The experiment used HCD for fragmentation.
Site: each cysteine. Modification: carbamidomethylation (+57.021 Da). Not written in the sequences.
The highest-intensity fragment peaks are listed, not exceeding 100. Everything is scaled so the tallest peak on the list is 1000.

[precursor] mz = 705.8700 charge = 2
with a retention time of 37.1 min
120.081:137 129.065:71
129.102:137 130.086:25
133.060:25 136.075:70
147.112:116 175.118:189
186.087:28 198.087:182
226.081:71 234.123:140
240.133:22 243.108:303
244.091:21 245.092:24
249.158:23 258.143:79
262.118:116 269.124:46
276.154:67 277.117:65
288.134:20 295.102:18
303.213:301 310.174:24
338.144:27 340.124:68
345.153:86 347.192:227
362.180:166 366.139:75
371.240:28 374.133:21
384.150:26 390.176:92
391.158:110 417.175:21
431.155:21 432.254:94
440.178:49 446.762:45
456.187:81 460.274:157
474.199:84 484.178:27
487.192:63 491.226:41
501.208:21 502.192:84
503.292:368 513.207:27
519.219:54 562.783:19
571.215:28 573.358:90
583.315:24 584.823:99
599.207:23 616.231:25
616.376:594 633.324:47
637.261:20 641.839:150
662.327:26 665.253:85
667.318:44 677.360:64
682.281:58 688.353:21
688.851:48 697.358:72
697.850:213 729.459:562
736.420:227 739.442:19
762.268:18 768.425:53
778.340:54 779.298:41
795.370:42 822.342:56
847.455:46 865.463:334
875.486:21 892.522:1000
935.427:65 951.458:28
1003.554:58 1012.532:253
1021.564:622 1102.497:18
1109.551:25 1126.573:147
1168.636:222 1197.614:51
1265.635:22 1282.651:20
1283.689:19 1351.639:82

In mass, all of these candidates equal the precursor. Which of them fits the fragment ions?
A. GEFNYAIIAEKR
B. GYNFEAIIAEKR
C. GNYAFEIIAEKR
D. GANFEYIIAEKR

D. Count of matched b and y ions: 9 for A, 9 for B, 9 for C and 19 for D.

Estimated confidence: confident
Fragment ions:
  120.081 imm F
  129.065 b2
  136.075 imm Y
  175.118 y1
  186.087 AN internal
  226.081 b3-NH3
  234.123 NF-CO internal
  240.133 EK-H2O internal
  243.108 b3
  258.143 EK internal
  262.118 NF internal
  277.117 FE internal
  303.213 y2
  362.180 a4
  390.176 b4
  391.158 NFE internal
  432.254 y3
  440.178 FEY internal
  446.762 y7++
  491.226 a5
  501.208 b5-H2O
  502.192 b5-NH3
  503.292 y4
  519.219 b5
  584.823 y9++
  616.376 y5
  633.324 y10-NH3++
  641.839 y10++
  665.253 b6-NH3
  677.360 y11++
  682.281 b6
  697.358 parent-NH3++
  729.459 y6
  778.340 b7-NH3
  795.370 b7
  892.522 y7
  1003.554 y8-H2O
  1021.564 y8
  1168.636 y9